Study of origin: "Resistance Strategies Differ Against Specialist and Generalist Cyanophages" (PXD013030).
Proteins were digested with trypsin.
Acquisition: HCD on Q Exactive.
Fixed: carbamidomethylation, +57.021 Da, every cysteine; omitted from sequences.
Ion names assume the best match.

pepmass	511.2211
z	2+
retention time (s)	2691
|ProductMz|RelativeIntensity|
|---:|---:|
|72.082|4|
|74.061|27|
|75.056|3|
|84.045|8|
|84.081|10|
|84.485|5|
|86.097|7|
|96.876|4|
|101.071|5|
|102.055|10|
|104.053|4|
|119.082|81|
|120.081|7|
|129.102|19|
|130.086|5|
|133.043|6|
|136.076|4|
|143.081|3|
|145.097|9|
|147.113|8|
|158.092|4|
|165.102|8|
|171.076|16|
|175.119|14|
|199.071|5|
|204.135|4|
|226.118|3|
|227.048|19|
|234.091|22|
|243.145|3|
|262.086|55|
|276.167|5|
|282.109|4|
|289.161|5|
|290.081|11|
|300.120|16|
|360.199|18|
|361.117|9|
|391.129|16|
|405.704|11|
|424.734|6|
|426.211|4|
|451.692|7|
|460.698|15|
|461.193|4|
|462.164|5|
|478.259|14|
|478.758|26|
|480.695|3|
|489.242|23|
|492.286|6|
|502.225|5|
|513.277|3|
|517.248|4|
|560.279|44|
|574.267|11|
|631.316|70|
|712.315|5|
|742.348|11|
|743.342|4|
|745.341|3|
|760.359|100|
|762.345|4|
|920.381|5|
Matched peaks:
y_1 +R: 175.119
y_2 +N: 289.161
y_3 +A: 360.199
y_4 +E: 489.242
y_5 +A: 560.279
y_6 +A: 631.316
y_7 +E: 760.359
y_8 +C: 920.381
y_8++: 460.698
b_2 +TC: 262.086
b_3 +E: 391.129
b_4 +A: 462.164
y_1-NH3: 158.092
y_7-H2O: 742.348
y_8-H2O++: 451.692
a_1: 74.061
a_2: 234.091
internal AA: 143.081
internal CE: 290.081
internal CEA: 361.117
immonium E-H2O: 84.045
immonium E: 102.055
immonium C(cam): 133.043
Best candidate: TCEAAEANR
Conf.: 99%
Modifications: only the fixed ones | Molecular formula: C38H64N14O17S | Precursor error: -1.8 ppm | Cleavages seen: 8 of 8 | Residues the ladder does not order: none